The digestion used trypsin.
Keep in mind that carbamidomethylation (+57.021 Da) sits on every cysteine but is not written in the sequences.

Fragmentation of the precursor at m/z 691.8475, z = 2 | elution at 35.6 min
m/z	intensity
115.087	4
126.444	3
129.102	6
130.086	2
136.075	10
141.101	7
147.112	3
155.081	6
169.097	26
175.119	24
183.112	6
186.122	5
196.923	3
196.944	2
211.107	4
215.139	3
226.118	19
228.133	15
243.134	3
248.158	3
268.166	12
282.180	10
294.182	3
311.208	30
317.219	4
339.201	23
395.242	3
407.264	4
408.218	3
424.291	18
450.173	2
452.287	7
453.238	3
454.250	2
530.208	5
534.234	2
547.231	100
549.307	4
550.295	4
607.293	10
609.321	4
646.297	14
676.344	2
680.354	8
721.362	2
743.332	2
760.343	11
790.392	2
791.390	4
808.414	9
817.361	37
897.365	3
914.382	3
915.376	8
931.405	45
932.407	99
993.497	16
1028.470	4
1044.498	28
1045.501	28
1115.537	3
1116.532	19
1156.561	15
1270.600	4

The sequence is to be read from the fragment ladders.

Precursor neutral mass is 1381.680 Da (m/z 691.8475, charge state 2+).

y ladder (C-terminus first), start = water + proton (19.018):
y1 175.119: +156.101 = R
y3 450.173: +275.054 = a mass that would fit C(+57.02) + D
y4 547.231: +97.058 = P
y5 646.297: +99.066 = V
y6 760.343: +114.046 = N
y7 817.361: +57.018 = G
y8 931.405: +114.044 = N
y9 1044.498: +113.093 = L/I
y10 1115.537: +71.039 = A
MH+ exceeds the last y ion by 267.15, corresponding to an unassigned stretch

We read the b series from the N-terminus, starting from a proton (1.007):
b? 268.166: +267.159 = an unassigned stretch
b? 339.201: +71.035 = A
b? 452.287: +113.086 = L/I

Sequence with mass gaps: {267.159}ALNGNVP{275.054}R. I and L are not distinguished.

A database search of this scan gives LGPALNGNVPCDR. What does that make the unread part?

267.159 = LGP (calculated 267.158)
275.054 = C(+57.02)D (calculated 275.058)
Calculated mass 1381.677 Da; observed 1381.680 Da.

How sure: secure
Interpreted peaks: 141.10 (int. PA-28) | 155.08 (int. GP) | 169.10 (int. PA) | 175.12 (y1) | 226.12 (int. GPA) | 228.13 (int. LN) | 268.17 (b3) | 282.18 (int. PAL) | 311.21 (a4) | 339.20 (b4) | 424.29 (a5) | 450.17 (y3) | 452.29 (b5) | 530.21 (y4-17) | 547.23 (y4) | 549.31 (b6-17) | 646.30 (y5) | 760.34 (y6) | 817.36 (y7) | 914.38 (y8-17) | 931.41 (y8) | 1044.50 (y9) | 1045.50 (y9 iso1) | 1115.54 (y10)